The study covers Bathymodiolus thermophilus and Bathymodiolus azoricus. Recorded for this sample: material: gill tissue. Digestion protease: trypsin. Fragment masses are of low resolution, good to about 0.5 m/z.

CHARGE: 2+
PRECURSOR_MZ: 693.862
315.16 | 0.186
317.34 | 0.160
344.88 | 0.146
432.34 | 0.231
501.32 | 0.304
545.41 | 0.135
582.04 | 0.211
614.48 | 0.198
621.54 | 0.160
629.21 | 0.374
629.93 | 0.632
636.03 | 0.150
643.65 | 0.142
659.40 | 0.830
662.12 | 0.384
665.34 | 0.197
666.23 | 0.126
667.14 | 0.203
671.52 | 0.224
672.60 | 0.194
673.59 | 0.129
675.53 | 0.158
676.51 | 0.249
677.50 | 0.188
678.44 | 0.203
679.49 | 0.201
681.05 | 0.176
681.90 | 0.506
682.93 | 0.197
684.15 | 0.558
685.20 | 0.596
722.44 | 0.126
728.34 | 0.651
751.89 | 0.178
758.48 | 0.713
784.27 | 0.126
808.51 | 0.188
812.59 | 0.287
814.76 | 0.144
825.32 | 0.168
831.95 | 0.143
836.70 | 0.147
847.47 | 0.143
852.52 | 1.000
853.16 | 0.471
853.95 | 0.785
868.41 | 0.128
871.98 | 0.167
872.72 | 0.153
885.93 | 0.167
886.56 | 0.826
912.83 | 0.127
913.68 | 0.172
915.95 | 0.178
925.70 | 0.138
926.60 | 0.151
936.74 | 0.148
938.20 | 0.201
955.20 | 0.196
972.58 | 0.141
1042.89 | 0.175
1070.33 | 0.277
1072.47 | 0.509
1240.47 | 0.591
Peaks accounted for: y6+ at 659.40 | y8+ at 886.56 | y7+ at 758.48 | b6+ at 728.34 | y10++ at 629.93 | parent-H2O++ at 685.20 | b11+ at 1240.47 | y9+ at 1072.47 | b5+ at 629.21 | b4+ at 501.32 | b9+ at 1070.33 | y4+ at 432.34 | y11++ at 665.34 | b3+ at 315.16 | b7-NH3+ at 825.32 | y3+ at 317.34 | y5+ at 545.41
Rank 1: GAWWQVNLDGIK (confidence 99%)
Modifications: none | Molecular formula: C65H95N17O17 | Calculated mass: 1385.7092 Da | Intensity explained: 41% | Bonds covered: 10 of 11 | Observed mass: 1385.709 Da | Residues the ladder does not order: G10-I11